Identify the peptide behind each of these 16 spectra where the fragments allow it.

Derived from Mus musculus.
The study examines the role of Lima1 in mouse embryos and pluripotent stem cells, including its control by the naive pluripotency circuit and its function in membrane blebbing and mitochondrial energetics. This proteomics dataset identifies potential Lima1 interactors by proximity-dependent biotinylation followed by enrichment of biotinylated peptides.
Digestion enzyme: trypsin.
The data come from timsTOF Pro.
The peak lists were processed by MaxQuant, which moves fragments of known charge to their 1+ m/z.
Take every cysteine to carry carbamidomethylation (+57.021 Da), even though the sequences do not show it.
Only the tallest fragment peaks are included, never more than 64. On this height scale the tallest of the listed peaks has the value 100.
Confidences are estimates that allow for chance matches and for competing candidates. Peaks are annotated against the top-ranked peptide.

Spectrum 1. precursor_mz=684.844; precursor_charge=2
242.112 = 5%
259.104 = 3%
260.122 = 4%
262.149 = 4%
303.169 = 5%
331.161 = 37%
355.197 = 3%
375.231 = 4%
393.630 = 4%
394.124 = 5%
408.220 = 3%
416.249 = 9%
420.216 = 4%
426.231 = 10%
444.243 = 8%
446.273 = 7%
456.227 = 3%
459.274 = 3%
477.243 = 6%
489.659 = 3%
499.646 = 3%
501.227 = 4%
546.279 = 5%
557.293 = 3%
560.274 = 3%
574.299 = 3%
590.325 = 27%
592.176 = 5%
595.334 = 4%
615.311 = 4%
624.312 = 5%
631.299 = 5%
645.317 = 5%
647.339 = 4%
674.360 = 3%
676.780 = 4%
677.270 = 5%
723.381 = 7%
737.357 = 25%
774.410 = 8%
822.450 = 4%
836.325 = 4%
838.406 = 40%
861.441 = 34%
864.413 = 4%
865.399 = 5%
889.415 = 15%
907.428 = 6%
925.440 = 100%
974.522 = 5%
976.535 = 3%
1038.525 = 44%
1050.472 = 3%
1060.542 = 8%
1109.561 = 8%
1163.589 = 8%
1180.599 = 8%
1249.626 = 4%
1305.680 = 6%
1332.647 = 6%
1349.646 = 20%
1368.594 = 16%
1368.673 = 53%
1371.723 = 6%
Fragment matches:
mz,ion
242.112,b3-H2O+
260.122,b3+
262.149,y2+
331.161,b4+
375.231,y3+
416.249,a5+
426.231,b5-H2O+
444.243,b5+
446.273,y4+
546.279,y11-H2O++
590.325,y6+
737.357,y7+
774.410,y8-CH4SO+
838.406,y8+
861.441,y9-CH4SO+
907.428,y9-H2O+
925.440,y9+
974.522,y10-CH4SO+
1038.525,y10+
1109.561,y11+
1180.599,y12+
1249.626,y13-H2O+
1368.673,parent+
Proposed peptides:
- TSAALSTM[Oxidation]GSAISR | 99%
Formula: C54H97N17O22S
Monoisotopic mass: 1367.6715 Da
Share of listed intensity explained: 67%
Bonds covered: 10 of 13

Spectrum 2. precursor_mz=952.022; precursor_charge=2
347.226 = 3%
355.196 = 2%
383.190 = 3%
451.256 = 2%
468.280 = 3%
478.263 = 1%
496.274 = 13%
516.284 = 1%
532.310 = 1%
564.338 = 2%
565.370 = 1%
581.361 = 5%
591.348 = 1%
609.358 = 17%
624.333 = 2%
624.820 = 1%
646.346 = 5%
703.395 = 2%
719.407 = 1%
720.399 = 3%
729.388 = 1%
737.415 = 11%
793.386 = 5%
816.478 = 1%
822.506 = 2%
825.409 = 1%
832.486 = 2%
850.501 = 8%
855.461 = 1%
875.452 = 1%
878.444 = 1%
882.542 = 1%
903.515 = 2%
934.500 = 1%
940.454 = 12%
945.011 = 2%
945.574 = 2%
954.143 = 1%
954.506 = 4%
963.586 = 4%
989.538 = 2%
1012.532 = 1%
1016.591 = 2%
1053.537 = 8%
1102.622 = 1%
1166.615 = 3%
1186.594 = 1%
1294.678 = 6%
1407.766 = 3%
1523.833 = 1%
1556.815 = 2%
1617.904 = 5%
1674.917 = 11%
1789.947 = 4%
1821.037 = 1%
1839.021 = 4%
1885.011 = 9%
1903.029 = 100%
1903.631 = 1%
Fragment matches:
mz,ion
347.226,y3+
355.196,a4+
383.190,b4+
468.280,a5+
478.263,b5-H2O+
496.274,b5+
532.310,y5+
565.370,internal PLLQI
581.361,a6+
591.348,b6-H2O+
609.358,b6+
646.346,y6+
719.407,b7-H2O+
720.399,b7-NH3+
729.388,y7-CH4SO+
737.415,b7+
793.386,y7+
822.506,a8+
832.486,b8-H2O+
850.501,b8+
940.454,y8+
945.574,b9-H2O+
963.586,b9+
989.538,y9-CH4SO+
1053.537,y9+
1102.622,y10-CH4SO+
1166.615,y10+
1294.678,y11+
1407.766,y12+
1556.815,b14+
1617.904,y14+
1674.917,y15+
1789.947,y16+
1903.029,parent+
Proposed peptides:
- IDGPLLQILFM[Oxidation]NNAISK | 99%
Formula: C86H143N21O25S
Monoisotopic mass: 1902.0285 Da
Share of listed intensity explained: 84%
Bonds covered: 13 of 16

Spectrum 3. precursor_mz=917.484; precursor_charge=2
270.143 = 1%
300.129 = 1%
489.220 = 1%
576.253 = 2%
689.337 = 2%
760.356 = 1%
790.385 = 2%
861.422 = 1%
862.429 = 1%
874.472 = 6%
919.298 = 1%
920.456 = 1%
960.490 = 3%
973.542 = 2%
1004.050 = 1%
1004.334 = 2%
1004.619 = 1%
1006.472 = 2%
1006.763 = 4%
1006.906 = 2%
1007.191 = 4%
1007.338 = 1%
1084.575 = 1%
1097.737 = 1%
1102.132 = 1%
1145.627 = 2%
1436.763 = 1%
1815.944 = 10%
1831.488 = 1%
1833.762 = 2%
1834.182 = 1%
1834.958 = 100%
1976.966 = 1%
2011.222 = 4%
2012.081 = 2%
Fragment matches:
mz,ion
489.220,b4+
576.253,b5+
689.337,b6+
790.385,b7+
861.422,b8+
862.429,b8+ isotope
874.472,y9+
960.490,b9+
973.542,y10+
1145.627,y12+
Proposed peptides:
- HGFFSLTAVGATNVGSIR | 90%
Formula: C82H128N24O24
Monoisotopic mass: 1832.9533 Da
Share of listed intensity explained: 13%
Bonds covered: 6 of 17

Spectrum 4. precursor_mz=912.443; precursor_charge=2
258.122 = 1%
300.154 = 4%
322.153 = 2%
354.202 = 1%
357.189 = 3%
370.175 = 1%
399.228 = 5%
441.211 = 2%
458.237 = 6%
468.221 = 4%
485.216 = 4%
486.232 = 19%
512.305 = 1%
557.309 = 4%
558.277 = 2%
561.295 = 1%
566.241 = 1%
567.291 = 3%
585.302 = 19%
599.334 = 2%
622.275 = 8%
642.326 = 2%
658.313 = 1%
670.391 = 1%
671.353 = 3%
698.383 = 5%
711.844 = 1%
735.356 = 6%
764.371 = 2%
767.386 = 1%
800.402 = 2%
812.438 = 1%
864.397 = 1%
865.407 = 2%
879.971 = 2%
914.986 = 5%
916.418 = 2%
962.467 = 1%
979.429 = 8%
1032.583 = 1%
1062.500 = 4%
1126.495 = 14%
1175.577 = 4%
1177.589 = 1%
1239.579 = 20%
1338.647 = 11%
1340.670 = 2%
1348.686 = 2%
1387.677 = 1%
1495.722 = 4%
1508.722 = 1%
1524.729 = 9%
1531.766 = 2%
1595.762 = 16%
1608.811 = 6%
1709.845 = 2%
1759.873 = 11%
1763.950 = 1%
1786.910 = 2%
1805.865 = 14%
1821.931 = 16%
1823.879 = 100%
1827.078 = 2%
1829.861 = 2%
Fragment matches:
mz,ion
300.154,b3+
322.153,y2+
357.189,internal VAW
458.237,a4+
468.221,b4-H2O+
485.216,y3+
486.232,b4+
557.309,a5+
558.277,y4-CH4SO+
567.291,b5-H2O+
585.302,b5+
622.275,y4+
670.391,a6+
698.383,b6+
735.356,y5+
800.402,y6-CH4SO+
864.397,y6+
979.429,y7+
1062.500,y8-CH4SO+
1126.495,y8+
1175.577,y9-CH4SO+
1239.579,y9+
1338.647,y10+
1524.729,y11+
1531.766,y12-CH4SO+
1595.762,y12+
1823.879,parent+
Proposed peptides:
- EVAWVIFDEIHYM[Oxidation]R | 99%
Formula: C85H122N20O23S
Monoisotopic mass: 1822.8712 Da
Share of listed intensity explained: 72%
Bonds covered: 11 of 13

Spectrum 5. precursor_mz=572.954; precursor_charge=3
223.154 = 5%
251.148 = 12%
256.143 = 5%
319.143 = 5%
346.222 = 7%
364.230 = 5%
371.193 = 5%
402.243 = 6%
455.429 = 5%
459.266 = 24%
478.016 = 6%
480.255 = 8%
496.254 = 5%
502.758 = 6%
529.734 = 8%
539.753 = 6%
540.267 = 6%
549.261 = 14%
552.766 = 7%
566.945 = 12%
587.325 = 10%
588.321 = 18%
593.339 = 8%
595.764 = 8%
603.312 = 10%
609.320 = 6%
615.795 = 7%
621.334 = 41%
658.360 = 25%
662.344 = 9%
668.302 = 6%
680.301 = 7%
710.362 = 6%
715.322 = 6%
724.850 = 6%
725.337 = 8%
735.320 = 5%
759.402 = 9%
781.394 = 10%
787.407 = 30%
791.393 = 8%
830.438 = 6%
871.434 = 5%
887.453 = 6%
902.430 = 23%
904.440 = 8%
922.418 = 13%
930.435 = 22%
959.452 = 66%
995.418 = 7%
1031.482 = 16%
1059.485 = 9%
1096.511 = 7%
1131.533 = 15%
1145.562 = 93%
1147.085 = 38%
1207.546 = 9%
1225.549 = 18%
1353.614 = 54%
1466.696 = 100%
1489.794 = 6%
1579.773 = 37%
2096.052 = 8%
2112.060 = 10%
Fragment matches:
mz,ion
223.154,a2+
251.148,b2+
346.222,b3-H2O+
364.230,b3+
371.193,internal LGAE
402.243,y4+
459.266,y5+
539.753,y11-H2O++
566.945,parent-H2O+++
587.325,y6+
593.339,a6+
621.334,b6+
658.360,y7+
668.302,y14-H2O++
715.322,b15++
724.850,y15-H2O++
725.337,y15-NH3++
781.394,y16-H2O++
787.407,y8+
902.430,y9+
930.435,b9+
959.452,y10+
1031.482,a10+
1059.485,b10+
1096.511,y11+
1207.546,y12-H2O+
1225.549,y12+
1353.614,y14+
1466.696,y15+
1579.773,y16+
Proposed peptides:
- HLLGAEHGDEAQGGGLR | 99%
Formula: C71H113N25O25
Monoisotopic mass: 1715.8339 Da
Share of listed intensity explained: 61%
Bonds covered: 13 of 16

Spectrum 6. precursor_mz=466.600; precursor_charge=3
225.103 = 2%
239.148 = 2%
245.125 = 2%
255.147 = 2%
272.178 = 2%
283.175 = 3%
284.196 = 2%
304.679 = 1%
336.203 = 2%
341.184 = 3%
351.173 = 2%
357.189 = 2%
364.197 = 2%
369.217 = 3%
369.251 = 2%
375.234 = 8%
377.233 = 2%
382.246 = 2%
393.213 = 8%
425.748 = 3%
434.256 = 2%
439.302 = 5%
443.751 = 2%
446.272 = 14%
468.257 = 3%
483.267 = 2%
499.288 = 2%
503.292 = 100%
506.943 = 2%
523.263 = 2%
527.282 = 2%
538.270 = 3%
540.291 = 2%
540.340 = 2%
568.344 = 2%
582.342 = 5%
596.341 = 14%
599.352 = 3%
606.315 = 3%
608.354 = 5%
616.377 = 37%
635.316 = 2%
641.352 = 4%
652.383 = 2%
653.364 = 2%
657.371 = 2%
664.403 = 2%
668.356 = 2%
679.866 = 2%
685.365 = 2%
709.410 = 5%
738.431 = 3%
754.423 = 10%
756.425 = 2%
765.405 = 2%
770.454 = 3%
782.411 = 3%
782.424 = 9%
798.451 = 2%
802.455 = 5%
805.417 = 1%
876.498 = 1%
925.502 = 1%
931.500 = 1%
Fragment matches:
mz,ion
375.234,y3+
468.257,b4-NH3+
503.292,y4+
582.342,b5+
599.352,y5-NH3+
616.377,y5+
754.423,a7+
782.411,b7+
798.451,y7-H2O+
Proposed peptides:
- RKAEPEALQSLR | 75%
- something else | 25%

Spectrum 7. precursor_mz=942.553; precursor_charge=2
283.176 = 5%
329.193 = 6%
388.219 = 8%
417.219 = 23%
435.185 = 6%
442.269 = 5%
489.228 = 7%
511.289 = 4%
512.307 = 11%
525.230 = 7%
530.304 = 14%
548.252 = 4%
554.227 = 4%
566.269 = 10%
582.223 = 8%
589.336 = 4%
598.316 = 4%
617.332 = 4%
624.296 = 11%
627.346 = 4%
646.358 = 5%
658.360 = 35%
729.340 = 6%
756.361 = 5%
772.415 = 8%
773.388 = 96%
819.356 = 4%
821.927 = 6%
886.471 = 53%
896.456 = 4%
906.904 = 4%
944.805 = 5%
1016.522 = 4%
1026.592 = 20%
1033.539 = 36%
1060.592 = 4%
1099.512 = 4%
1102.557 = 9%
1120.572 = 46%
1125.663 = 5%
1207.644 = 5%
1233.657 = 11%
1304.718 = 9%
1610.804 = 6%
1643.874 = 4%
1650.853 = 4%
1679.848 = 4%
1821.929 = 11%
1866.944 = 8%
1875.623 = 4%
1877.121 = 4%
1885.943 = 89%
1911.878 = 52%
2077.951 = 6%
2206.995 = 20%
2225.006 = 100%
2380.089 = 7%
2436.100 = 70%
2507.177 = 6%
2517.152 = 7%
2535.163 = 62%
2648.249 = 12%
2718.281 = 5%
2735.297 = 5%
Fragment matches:
mz,ion
442.269,b4+
589.336,b5+
646.358,b6+
1026.592,y9+
1125.663,y10+
Proposed peptides:
- TLQVFGIVPEGTLQLLR | 90%
Formula: C87H146N22O24
Monoisotopic mass: 1883.0880 Da
Share of listed intensity explained: 4%
Bonds covered: 5 of 16

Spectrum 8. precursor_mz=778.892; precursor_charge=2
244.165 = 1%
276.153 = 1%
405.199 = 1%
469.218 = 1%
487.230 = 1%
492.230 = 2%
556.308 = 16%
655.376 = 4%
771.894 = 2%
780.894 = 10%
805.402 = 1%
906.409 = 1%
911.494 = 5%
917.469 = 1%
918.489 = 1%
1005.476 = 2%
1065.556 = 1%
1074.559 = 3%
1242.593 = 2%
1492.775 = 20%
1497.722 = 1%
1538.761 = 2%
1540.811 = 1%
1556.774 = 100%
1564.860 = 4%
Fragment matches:
mz,ion
276.153,y2+
405.199,y3+
492.230,y4+
805.402,b7+
918.489,b8+
1065.556,b9+
1556.774,parent+
Proposed peptides:
- RPVSAM[Oxidation]FIFSEEK | 90%
Formula: C70H109N17O21S
Monoisotopic mass: 1555.7705 Da
Share of listed intensity explained: 58%
Bonds covered: 5 of 12

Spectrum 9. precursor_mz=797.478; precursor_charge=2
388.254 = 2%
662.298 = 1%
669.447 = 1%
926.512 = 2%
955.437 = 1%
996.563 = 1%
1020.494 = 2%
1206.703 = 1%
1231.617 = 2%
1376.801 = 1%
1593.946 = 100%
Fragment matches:
mz,ion
388.254,y4+
926.512,y9+
996.563,b9+
1206.703,b11+
1376.801,b13+
1593.946,parent+
Proposed peptides:
- LALTLRPCAPILGAK | 90%
Formula: C72H128N20O18S
Monoisotopic mass: 1592.9436 Da
Share of listed intensity explained: 94%
Bonds covered: 4 of 14

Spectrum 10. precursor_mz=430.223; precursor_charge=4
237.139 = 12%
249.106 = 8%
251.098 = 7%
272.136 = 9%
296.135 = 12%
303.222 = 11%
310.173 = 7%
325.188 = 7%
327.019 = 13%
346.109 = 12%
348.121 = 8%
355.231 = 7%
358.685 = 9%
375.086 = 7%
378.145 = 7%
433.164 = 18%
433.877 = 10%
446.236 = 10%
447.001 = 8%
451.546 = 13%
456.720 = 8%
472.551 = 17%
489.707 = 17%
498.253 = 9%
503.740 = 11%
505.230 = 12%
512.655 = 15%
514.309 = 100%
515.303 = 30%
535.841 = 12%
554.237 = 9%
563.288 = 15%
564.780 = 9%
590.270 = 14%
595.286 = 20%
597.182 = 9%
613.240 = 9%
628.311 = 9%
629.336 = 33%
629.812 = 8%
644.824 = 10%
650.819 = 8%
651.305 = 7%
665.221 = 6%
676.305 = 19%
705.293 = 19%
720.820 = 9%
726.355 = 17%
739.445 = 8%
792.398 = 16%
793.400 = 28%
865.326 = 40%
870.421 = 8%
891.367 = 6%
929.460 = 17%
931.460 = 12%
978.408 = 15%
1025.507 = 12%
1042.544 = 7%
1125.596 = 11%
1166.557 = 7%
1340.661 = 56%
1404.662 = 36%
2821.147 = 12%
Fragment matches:
mz,ion
456.720,y7-NH3++
514.309,y4+
595.286,y9++
629.336,y5+
650.819,y10-NH3++
651.305,b11++
792.398,y6+
929.460,y7+
1025.507,y8-NH3+
1042.544,y8+
1340.661,y11-CH4SO+
1404.662,y11+
Proposed peptides:
- SLLSQM[Oxidation]LHYDPNKR | 99%
Formula: C74H120N22O23S
Monoisotopic mass: 1716.8617 Da
Share of listed intensity explained: 34%
Bonds covered: 8 of 13

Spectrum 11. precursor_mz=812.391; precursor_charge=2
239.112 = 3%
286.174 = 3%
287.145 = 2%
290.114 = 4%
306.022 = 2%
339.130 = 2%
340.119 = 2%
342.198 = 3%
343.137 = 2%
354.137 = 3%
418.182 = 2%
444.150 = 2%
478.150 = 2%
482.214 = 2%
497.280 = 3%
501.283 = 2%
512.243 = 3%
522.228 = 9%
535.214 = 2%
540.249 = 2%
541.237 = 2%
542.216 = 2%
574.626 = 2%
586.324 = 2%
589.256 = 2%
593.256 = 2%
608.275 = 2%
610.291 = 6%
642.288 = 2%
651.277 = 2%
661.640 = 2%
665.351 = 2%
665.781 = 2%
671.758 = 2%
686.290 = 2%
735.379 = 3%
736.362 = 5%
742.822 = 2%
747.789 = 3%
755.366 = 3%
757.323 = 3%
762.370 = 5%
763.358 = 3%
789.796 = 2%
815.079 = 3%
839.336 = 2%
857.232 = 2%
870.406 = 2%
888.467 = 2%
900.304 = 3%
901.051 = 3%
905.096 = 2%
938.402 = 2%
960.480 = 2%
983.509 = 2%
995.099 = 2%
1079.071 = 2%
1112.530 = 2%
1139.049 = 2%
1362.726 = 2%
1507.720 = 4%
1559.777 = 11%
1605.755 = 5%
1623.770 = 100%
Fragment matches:
mz,ion
239.112,b2+
354.137,b3+
522.228,b5-H2O+
593.256,y5-NH3+
610.291,y5+
736.362,b7-H2O+
757.323,y6+
870.406,y7+
1623.770,parent+
Proposed peptides:
- THDSVTILM[Oxidation]FNSSR | 90%
Formula: C68H110N20O24S
Monoisotopic mass: 1622.7723 Da
Share of listed intensity explained: 49%
Bonds covered: 5 of 13

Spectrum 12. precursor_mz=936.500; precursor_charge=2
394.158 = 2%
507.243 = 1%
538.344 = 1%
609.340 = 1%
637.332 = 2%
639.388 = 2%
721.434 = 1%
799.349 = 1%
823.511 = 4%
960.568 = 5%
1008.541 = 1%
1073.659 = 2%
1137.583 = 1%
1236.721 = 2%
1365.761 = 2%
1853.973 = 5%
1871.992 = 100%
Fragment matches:
mz,ion
394.158,b3+
507.243,b4+
538.344,y4+
639.388,y5+
799.349,b6+
823.511,y7+
960.568,y8+
1073.659,y9+
1236.721,y10+
1365.761,y11+
1871.992,parent+
Proposed peptides:
- YTELEYIHALTLLHR | 99%
Formula: C87H134N22O24
Monoisotopic mass: 1870.9941 Da
Share of listed intensity explained: 91%
Bonds covered: 8 of 14

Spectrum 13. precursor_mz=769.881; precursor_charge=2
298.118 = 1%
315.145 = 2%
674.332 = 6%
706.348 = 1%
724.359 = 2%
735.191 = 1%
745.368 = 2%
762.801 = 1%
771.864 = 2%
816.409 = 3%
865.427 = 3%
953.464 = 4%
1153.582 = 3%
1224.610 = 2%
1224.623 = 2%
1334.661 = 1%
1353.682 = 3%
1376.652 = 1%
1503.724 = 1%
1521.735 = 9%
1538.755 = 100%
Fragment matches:
mz,ion
298.118,b2-NH3+
315.145,b2+
674.332,y6+
745.368,y7+
816.409,y8+
865.427,b8+
953.464,y9+
1153.582,y11+
1224.623,y12+
1334.661,y13-H2O+
1538.755,parent+
Proposed peptides:
- WQATVHAAPSVDEK | 90%
Formula: C68H103N19O22
Monoisotopic mass: 1537.7525 Da
Share of listed intensity explained: 84%
Bonds covered: 6 of 13

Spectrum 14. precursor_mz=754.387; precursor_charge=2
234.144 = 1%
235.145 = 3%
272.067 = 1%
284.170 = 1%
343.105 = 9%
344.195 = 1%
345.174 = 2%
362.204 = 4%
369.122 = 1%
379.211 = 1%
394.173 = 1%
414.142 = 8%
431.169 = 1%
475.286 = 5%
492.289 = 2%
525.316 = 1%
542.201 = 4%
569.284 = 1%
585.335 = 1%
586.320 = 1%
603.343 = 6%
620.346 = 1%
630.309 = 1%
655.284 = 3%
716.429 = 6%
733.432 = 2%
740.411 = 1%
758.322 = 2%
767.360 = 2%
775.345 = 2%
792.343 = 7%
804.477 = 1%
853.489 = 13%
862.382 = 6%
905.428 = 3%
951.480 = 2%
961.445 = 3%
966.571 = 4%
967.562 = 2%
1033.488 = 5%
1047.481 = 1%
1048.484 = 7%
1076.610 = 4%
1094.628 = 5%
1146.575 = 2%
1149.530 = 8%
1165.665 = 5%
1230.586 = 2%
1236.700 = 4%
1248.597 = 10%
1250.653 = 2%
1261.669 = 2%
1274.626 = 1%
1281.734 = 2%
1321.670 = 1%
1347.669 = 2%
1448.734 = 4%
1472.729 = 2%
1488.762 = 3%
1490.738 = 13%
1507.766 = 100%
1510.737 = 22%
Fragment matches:
mz,ion
234.144,y2+
394.173,y3+
569.284,y9++
630.309,y5+
767.360,y6+
951.480,y8+
1250.653,y10+
1274.626,b10+
1321.670,y11+
1507.766,parent+
Proposed peptides:
- WALWAIHHVCSK | 90%
Formula: C71H102N20O15S
Monoisotopic mass: 1506.7554 Da
Share of listed intensity explained: 35%
Bonds covered: 8 of 11

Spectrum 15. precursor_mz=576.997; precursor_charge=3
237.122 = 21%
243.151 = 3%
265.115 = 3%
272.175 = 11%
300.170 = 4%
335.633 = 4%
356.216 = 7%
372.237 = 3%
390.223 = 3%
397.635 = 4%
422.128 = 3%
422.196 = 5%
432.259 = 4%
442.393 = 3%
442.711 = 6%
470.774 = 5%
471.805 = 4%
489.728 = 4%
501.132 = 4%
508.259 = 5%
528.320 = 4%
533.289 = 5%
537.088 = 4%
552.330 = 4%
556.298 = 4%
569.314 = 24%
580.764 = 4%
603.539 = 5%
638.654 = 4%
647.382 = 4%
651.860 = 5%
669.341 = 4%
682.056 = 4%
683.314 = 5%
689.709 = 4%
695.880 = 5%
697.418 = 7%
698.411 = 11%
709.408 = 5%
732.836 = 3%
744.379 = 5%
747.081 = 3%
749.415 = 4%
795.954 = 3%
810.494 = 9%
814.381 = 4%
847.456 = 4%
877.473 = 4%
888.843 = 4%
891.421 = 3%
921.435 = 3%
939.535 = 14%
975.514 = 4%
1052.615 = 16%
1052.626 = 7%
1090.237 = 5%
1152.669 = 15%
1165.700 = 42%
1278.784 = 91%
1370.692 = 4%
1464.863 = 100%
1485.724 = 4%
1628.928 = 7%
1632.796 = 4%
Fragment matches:
mz,ion
237.122,a2+
265.115,b2+
272.175,internal WI-CO
300.170,internal WI
356.216,internal IIE
432.259,y3+
569.314,y4+
697.418,y5+
810.494,y6+
939.535,y7+
1052.626,y8+
1165.700,y9+
1278.784,y10+
1464.863,y11+
Proposed peptides:
- TYWIIIELKHKER | 99%
Formula: C82H129N21O20
Monoisotopic mass: 1727.9723 Da
Share of listed intensity explained: 59%
Bonds covered: 9 of 12

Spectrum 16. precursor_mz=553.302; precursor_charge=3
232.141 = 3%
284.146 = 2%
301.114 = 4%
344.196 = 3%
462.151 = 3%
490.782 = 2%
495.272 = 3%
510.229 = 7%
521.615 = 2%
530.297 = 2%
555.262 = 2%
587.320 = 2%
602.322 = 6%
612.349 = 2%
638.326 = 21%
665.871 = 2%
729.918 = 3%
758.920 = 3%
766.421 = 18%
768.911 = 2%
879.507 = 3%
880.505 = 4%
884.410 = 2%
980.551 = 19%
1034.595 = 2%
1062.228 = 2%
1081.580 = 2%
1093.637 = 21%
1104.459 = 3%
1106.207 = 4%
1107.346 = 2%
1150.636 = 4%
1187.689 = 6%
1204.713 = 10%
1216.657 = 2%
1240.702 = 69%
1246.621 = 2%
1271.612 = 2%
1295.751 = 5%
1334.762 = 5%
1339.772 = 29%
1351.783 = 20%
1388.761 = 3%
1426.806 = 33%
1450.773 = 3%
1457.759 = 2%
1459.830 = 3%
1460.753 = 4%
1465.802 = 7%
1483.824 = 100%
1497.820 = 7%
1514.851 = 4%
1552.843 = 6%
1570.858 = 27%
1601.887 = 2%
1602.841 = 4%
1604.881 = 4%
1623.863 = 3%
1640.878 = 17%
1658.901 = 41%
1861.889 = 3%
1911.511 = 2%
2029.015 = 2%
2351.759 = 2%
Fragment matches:
mz,ion
232.141,y2+
301.114,b4-H2O+
490.782,y8++
510.229,y4+
612.349,y10-NH3++
638.326,y5+
766.421,y6+
879.507,y7+
980.551,y8+
1093.637,y9+
1240.702,y10+
1339.772,y11+
1426.806,y12+
1483.824,y13+
1552.843,y14-H2O+
1570.858,y14+
Proposed peptides:
- SSGSVFITLKKYDGR | 99%
Formula: C74H120N20O23
Monoisotopic mass: 1656.8835 Da
Share of listed intensity explained: 62%
Bonds covered: 12 of 14